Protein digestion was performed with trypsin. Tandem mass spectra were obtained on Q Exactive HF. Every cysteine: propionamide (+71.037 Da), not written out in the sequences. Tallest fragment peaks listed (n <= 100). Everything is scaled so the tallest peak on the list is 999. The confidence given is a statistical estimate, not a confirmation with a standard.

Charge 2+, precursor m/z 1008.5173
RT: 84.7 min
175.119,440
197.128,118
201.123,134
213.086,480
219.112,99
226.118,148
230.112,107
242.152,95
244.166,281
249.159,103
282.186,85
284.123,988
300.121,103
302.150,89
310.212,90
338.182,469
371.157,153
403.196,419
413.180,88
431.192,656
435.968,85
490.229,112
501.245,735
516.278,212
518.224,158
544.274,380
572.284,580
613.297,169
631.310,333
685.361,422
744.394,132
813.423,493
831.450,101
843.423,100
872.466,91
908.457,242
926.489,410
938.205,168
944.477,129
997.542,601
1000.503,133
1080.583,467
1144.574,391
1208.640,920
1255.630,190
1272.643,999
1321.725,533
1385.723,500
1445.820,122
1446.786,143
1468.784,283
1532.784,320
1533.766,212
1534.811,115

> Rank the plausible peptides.
LSPDAFIQM(ox)ALQLAYYR (confident, 99%)

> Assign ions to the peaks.
175.119 is y(1); 338.182 is y(2); 501.245 is y(3); 572.284 is y(4); 685.361 is y(5); 813.423 is y(6); 997.542 is y(8); 1144.574 is y(9); 1272.643 is y(10); 1385.723 is y(11); 1532.784 is y(12); 908.457 is y(15)(2+); 201.123 is b(2); 631.310 is b(6); 744.394 is b(7); 872.466 is b(8); 1080.583 is y(9)-CH4SO; 1208.640 is y(10)-CH4SO; 1255.630 is y(10)-NH3; 1321.725 is y(11)-CH4SO; 1468.784 is y(12)-CH4SO; 613.297 is b(6)-H2O; 213.086 is int(PD); 219.112 is int(AF); 242.152 is int(IQ); 284.123 is int(PDA); 300.121 is int(SPD); 371.157 is int(SPDA); 431.192 is int(PDAF); 544.274 is int(PDAFI)

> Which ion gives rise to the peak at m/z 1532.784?
It is y(12) at m/z 1532.784: the last 12 residues (FIQMALQLAYYR), charge 1+.

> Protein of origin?
Carnitine O-acetyltransferase (CRAT, Q08DN5), residues 427 to 443.